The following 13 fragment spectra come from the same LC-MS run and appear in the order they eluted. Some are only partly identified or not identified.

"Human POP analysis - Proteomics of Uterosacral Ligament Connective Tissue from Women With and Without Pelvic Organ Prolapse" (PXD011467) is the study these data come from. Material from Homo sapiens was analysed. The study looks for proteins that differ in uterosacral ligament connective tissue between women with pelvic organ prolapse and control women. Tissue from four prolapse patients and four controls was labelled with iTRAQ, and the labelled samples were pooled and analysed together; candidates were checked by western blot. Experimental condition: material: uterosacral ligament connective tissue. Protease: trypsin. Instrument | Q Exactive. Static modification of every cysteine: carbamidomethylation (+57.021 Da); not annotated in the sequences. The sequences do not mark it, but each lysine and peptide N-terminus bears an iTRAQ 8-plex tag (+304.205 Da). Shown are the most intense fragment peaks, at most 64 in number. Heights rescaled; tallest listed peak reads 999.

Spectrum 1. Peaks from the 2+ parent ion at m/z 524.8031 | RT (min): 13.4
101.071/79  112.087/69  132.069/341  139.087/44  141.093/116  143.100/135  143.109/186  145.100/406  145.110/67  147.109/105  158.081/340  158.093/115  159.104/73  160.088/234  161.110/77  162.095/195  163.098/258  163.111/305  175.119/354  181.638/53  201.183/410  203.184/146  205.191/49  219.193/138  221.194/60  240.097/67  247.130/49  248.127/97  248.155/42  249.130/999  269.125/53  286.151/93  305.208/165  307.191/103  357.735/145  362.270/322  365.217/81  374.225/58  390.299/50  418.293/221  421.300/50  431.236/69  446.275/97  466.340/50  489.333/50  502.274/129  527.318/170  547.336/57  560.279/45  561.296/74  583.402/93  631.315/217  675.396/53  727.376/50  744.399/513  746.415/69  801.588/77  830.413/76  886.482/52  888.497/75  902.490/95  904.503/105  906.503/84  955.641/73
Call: AIEGAQR
Confidence: moderate, 65%
Alternatives: IAEGAQR - very low, 25%
These differ by one swap of neighbours.
Explained peaks for the first candidate: 175.119 [y(1)], 158.093 [y(1)-NH3], 286.151 [y(2)-NH3], 101.071 [imm. Q], 431.236 [y(4)], 112.087 [imm. R-NH3], 675.396 [b(4)], 489.333 [b(2)], 560.279 [y(5)]

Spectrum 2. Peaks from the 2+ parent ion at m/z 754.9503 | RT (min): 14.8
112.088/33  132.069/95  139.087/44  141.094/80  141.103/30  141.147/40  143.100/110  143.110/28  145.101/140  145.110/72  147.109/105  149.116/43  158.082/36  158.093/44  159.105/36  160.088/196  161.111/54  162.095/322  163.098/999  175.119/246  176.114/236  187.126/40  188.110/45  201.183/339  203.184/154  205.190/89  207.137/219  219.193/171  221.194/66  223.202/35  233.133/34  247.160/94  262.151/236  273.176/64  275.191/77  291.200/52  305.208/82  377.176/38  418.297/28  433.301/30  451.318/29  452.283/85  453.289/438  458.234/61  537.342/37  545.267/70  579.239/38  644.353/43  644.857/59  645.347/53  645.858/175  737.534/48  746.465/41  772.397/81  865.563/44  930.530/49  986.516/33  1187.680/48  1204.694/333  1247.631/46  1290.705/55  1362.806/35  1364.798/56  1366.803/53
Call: KQVSGPER
Confidence: high, 90%
Mods: only the fixed ones
Chemical formula: C51[13C]14H113N19[15N]2O19
Mass error: -4.7 ppm
Backbone bonds with an ion: 5 of 7
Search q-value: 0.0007
Order taken from the database: G5-E7
Explained peaks: 175.119 [y(1)], 772.397 [y(7)], 545.267 [y(5)], 458.234 [y(4)], 865.563 [b(2)], 158.093 [y(1)-NH3], 112.088 [imm. R-NH3]

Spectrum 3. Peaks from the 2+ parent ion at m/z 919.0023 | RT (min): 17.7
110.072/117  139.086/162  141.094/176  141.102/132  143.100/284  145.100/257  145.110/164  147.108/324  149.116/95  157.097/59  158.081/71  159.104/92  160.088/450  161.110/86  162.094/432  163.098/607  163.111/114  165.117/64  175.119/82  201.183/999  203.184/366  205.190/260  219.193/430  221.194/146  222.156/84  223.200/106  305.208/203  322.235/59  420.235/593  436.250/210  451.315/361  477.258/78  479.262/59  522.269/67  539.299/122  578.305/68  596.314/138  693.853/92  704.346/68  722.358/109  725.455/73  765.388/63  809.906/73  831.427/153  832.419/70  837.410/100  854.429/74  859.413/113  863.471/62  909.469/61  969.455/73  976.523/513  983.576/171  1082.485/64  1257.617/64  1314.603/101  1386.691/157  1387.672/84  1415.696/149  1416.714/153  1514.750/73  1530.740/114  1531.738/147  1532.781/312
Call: MKDQCDK
Confidence: high, 90%
Mods: only the fixed ones
Chemical formula: C56[13C]21H133N20[15N]3O23S2
Mass error: -5.5 ppm
Backbone bonds with an ion: 4 of 6
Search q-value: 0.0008
Order taken from the database: Q4-D6
Explained peaks: 451.315 [y(1)], 436.250 [b(1)], 305.208 [whole tag], 983.576 [b(3)], 1386.691 [b(6)], 837.410 [y(4)-NH3], 693.853 [b(6)++], 854.429 [y(4)], 969.455 [y(5)]

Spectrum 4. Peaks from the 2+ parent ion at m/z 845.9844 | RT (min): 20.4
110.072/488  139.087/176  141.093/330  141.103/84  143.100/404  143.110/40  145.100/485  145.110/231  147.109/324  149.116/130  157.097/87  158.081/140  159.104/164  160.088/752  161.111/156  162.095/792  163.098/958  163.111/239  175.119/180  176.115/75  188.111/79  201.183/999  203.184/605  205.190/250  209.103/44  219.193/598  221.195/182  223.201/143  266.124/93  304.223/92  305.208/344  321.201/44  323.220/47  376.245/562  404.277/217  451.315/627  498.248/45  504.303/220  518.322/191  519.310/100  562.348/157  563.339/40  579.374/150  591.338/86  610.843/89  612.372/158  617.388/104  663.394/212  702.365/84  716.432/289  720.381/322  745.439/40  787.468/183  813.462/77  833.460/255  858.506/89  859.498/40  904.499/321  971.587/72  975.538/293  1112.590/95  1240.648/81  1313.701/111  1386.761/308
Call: AQSELAAHQK
Confidence: very high, 99%
Mods: only the fixed ones
Chemical formula: C59[13C]14H123N21[15N]2O22
Mass error: -4.8 ppm
Backbone bonds with an ion: 9 of 9
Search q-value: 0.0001
Order taken from the database: none
Explained peaks: 451.315 [y(1)], 376.245 [b(1)], 110.072 [imm. H], 305.208 [whole tag], 720.381 [b(4)], 904.499 [b(6)], 975.538 [b(7)], 716.432 [y(3)], 833.460 [b(5)], 504.303 [b(2)], 787.468 [y(4)], 562.348 [y(2)-NH3], 579.374 [y(2)], 1112.590 [b(8)], 858.506 [y(5)], 591.338 [b(3)], 702.365 [b(4)-H2O], 1240.648 [b(9)], 971.587 [y(6)], 563.339 [a(3)]

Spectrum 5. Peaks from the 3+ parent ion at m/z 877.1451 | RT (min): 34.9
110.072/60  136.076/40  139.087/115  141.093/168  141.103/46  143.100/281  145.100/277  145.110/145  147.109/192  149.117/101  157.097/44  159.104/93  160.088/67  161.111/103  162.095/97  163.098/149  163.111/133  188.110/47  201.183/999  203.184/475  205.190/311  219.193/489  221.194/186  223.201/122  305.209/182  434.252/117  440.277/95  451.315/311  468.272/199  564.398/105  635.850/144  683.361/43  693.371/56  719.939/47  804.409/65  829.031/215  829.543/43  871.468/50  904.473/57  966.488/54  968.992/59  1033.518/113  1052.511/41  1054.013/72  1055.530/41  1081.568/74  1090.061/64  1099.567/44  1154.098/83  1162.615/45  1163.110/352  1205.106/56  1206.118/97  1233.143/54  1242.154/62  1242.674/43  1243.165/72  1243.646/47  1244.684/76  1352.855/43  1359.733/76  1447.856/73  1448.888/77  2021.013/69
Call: YSQKEDRYEEEIK
Confidence: very high, 99%
Mods: only the fixed ones
Chemical formula: C95[13C]21H185N28[15N]3O37
Mass error: -1.1 ppm
Backbone bonds with an ion: 8 of 12
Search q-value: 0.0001
Order taken from the database: S2-Q3, K4-E5, R7-E9
Explained peaks: 451.315 [y(1)], 468.272 [b(1)], 305.209 [whole tag], 635.850 [y(7)++], 1033.518 [b(11)++], 564.398 [y(2)], 440.277 [a(1)], 1359.733 [b(6)], 1081.568 [y(12)++], 1090.061 [b(12)++], 968.992 [b(10)++], 904.473 [b(9)++], 693.371 [y(8)++], 871.468 [precursor-NH3+++], 683.361 [b(3)], 136.076 [imm. Y]

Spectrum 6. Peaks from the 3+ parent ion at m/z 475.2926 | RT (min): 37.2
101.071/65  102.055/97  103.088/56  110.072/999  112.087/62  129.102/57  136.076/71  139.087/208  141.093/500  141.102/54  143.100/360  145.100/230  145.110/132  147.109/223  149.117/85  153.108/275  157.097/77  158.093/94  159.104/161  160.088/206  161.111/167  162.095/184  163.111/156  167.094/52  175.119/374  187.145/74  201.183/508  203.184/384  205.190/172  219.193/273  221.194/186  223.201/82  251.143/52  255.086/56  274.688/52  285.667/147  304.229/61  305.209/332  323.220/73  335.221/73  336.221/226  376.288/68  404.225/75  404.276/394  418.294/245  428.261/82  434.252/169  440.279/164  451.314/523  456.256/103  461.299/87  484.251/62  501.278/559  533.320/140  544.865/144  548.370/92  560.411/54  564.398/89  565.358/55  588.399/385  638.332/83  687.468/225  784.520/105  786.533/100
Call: VALVVHPGTAR
Confidence: very high, 99%
Mods: only the fixed ones
Chemical formula: C57[13C]7H110N19[15N]O16
Mass error: -3.8 ppm
Backbone bonds with an ion: 7 of 10
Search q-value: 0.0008
Order taken from the database: A2-L3, G8-A10
Explained peaks: 110.072 [imm. H], 501.278 [y(5)], 404.276 [b(1)], 588.399 [b(3)], 175.119 [y(1)], 305.209 [whole tag], 687.468 [b(4)], 786.533 [b(5)], 158.093 [y(1)-NH3], 638.332 [y(6)], 404.225 [y(4)], 376.288 [a(1)], 484.251 [y(5)-NH3], 112.087 [imm. R-NH3], 560.411 [a(3)], 251.143 [y(5)++]

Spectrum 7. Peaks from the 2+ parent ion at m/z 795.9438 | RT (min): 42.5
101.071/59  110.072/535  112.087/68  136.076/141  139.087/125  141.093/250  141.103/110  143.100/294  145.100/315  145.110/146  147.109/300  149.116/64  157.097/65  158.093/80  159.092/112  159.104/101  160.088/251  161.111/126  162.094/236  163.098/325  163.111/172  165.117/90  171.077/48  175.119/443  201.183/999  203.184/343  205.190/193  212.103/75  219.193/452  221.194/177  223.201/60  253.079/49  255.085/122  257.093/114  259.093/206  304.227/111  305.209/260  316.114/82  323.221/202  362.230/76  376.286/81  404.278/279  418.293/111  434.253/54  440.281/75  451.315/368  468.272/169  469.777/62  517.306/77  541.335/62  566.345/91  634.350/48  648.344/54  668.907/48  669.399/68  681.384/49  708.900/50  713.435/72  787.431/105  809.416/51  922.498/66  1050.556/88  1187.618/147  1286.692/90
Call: VHQLYETIQR
Confidence: very high, 99%
Mods: only the fixed ones
Chemical formula: C64[13C]7H115N20[15N]O20
Mass error: -6.4 ppm
Backbone bonds with an ion: 6 of 9
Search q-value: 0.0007
Order taken from the database: Y5-E6, T7-Q9
Explained peaks: 110.072 [imm. H], 175.119 [y(1)], 404.278 [b(1)], 1187.618 [y(9)], 136.076 [imm. Y], 787.431 [precursor-NH3++], 1050.556 [y(8)], 376.286 [a(1)], 158.093 [y(1)-NH3], 517.306 [y(4)], 669.399 [b(3)], 112.087 [imm. R-NH3], 922.498 [y(7)], 541.335 [b(2)], 101.071 [imm. Q], 809.416 [y(6)], 708.900 [b(9)++]

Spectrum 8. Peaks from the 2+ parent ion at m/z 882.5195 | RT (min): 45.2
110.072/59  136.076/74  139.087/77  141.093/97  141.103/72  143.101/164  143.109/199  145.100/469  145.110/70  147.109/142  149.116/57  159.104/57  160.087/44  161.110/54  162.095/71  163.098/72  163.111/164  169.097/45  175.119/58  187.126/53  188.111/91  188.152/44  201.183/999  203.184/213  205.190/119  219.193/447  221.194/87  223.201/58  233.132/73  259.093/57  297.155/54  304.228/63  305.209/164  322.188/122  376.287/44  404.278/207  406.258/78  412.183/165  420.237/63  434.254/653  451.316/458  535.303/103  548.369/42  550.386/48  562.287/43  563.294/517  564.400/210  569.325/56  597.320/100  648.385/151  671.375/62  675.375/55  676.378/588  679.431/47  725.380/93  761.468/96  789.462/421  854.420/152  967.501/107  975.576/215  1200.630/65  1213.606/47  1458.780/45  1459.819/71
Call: EELLPAQDIK
Confidence: very high, 99%
Mods: only the fixed ones
Chemical formula: C65[13C]14H134N18[15N]2O24
Mass error: -2.6 ppm
Backbone bonds with an ion: 7 of 9
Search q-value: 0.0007
Order taken from the database: P5-Q7
Explained peaks: 434.254 [b(1)], 676.378 [b(3)], 563.294 [b(2)], 451.316 [y(1)], 789.462 [b(4)], 975.576 [y(6)], 564.400 [y(2)], 412.183 [int. PAQD], 305.209 [whole tag], 648.385 [a(3)], 535.303 [a(2)], 761.468 [a(4)], 406.258 [a(1)], 1200.630 [b(8)], 297.155 [int. PAQ], 679.431 [y(3)]

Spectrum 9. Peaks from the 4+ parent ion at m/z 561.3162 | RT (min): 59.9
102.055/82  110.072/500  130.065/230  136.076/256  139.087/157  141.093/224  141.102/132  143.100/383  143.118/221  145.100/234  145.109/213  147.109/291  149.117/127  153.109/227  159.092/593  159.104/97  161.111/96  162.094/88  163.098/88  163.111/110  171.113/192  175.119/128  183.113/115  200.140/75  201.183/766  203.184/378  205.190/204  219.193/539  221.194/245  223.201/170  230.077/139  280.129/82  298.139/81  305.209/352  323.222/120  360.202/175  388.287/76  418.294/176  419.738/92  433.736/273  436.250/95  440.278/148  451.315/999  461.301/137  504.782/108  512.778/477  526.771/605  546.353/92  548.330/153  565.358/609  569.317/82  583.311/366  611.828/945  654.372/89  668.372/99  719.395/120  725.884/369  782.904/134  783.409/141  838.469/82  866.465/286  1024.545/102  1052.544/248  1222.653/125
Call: REEFWLGLDNLNK
Confidence: very high, 99%
Mods: only the fixed ones
Chemical formula: C88[13C]14H160N26[15N]2O28
Mass error: -0.5 ppm
Backbone bonds with an ion: 10 of 12
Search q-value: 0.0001
Order taken from the database: R1-E3
Explained peaks: 451.315 [y(1)], 611.828 [b(7)++], 565.358 [y(2)], 526.771 [b(5)++], 159.092 [imm. W], 725.884 [b(9)++], 583.311 [b(6)++], 305.209 [whole tag], 866.465 [b(4)], 433.736 [b(4)++], 1052.544 [b(5)], 360.202 [b(3)++], 548.330 [y(2)-NH3], 783.409 [b(10)++ isotope], 782.904 [b(10)++], 1222.653 [b(7)], 719.395 [b(3)], 1024.545 [a(5)], 668.372 [b(8)++], 838.469 [a(4)], 102.055 [imm. E]

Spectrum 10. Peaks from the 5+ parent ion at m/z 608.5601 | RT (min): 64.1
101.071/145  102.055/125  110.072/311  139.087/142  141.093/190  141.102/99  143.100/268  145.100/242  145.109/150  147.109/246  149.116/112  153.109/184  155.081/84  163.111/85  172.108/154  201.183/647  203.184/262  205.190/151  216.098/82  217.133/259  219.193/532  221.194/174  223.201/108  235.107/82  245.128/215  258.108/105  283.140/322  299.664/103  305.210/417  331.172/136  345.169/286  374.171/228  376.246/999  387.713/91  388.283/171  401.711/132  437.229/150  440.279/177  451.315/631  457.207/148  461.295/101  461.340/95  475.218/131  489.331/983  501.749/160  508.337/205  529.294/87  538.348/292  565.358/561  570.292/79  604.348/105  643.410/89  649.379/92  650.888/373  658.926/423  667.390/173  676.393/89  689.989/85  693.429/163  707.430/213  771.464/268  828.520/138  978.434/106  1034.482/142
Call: ALPGQLKPFETLLSQNQGGK
Confidence: high, 90%
Mods: only the fixed ones
Chemical formula: C116[13C]21H228N35[15N]3O38
Mass error: -1.7 ppm
Backbone bonds with an ion: 8 of 19
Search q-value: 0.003
Order taken from the database: P3-G4, L6-K7, P8-Q17
Explained peaks: 376.246 [b(1)], 489.331 [b(2)], 451.315 [y(1)], 565.358 [y(3)], 658.926 [b(7)++], 305.210 [whole tag], 283.140 [int. PGQ], 771.464 [b(5)], 374.171 [int. PFE], 508.337 [y(2)], 101.071 [imm. Q], 828.520 [int. PGQLK], 475.218 [int. PFET], 102.055 [imm. E], 461.340 [a(2)], 643.410 [b(4)], 676.393 [y(4)-NH3]

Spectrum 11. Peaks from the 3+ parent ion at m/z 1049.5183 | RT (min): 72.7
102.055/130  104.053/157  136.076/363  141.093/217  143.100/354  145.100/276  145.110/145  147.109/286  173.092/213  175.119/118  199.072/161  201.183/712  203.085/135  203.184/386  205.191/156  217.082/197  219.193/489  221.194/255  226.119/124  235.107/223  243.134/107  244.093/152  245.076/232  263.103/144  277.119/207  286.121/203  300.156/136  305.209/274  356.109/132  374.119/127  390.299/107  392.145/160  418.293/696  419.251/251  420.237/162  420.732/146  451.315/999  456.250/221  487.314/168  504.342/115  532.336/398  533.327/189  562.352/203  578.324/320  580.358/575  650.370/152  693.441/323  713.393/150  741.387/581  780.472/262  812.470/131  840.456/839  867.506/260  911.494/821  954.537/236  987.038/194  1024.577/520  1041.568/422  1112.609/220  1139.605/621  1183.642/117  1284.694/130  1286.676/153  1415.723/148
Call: LCYVALDSEQEM(ox)AM(ox)AASSSSVEK
Confidence: high, 90%
Mods: oxidation on M12 and oxidation on M14
Chemical formula: C117[13C]14H216N32[15N]2O48S3
Mass error: +8.0 ppm
Backbone bonds with an ion: 9 of 22
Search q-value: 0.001
Order taken from the database: S8-V21
Explained peaks: 451.315 [y(1)], 840.456 [b(4)], 911.494 [b(5)], 418.293 [b(1)], 1139.605 [b(7)], 741.387 [b(3)], 580.358 [y(2)], 1024.577 [b(6)], 136.076 [imm. Y], 578.324 [b(2)], 305.209 [whole tag], 562.352 [y(2)-H2O], 104.053 [imm. M], 713.393 [a(3)], 300.156 [int. ALD], 102.055 [imm. E], 390.299 [a(1)]

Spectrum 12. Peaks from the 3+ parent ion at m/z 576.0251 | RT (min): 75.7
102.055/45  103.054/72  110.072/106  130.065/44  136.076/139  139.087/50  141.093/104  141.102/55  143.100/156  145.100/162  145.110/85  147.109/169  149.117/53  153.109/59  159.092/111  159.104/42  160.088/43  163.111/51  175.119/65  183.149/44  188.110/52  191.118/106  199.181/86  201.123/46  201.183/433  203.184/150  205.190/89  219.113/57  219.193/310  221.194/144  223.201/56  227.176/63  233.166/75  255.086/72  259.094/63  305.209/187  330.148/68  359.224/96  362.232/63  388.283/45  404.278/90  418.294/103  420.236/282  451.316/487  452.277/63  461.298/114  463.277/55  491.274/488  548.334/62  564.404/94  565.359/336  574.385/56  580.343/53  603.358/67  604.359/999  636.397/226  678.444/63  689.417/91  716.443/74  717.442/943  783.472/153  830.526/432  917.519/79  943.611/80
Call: DAIILIFANK
Confidence: high, 90%
Alternatives: DALLLIFANK - very low, 10%
The I/L forms fit the peaks equally well.
Mods: only the fixed ones
Chemical formula: C67[13C]14H136N18[15N]2O20
Mass error: -6.7 ppm
Backbone bonds with an ion: 9 of 9
Order taken from the database: none
Explained peaks for the first candidate: 604.359 [b(3)], 717.442 [b(4)], 491.274 [b(2)], 451.316 [y(1)], 830.526 [b(5)], 565.359 [y(2)], 420.236 [b(1)], 636.397 [y(3)], 305.209 [whole tag], 191.118 [int. FA-CO], 199.181 [int. II-CO], 943.611 [b(6)], 227.176 [int. II], 548.334 [y(2)-NH3], 219.113 [int. FA], 463.277 [a(2)]

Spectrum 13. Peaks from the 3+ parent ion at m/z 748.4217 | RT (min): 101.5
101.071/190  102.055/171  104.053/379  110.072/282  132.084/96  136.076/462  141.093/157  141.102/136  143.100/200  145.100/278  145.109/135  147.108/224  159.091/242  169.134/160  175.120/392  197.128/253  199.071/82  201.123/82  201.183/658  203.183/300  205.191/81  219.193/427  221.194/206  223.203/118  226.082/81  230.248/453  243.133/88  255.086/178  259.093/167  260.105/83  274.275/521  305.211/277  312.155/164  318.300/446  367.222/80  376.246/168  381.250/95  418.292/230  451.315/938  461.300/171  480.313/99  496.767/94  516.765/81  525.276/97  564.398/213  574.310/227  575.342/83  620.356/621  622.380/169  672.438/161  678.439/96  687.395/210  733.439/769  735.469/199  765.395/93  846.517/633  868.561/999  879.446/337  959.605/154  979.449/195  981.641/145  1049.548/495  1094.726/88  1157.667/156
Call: SLDILLESMMQNLK
Confidence: very high, 99%
Mods: only the fixed ones
Chemical formula: C84[13C]14H171N23[15N]2O29S2
Mass error: -4.2 ppm
Backbone bonds with an ion: 7 of 13
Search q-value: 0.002
Order taken from the database: S1-D3, E7-Q11
Explained peaks: 451.315 [y(1)], 733.439 [b(4)], 846.517 [b(5)], 620.356 [b(3)], 104.053 [imm. M], 305.211 [whole tag], 564.398 [y(2)], 101.071 [imm. Q], 102.055 [imm. E], 1157.667 [b(8)-H2O], 959.605 [b(6)], 678.439 [y(3)]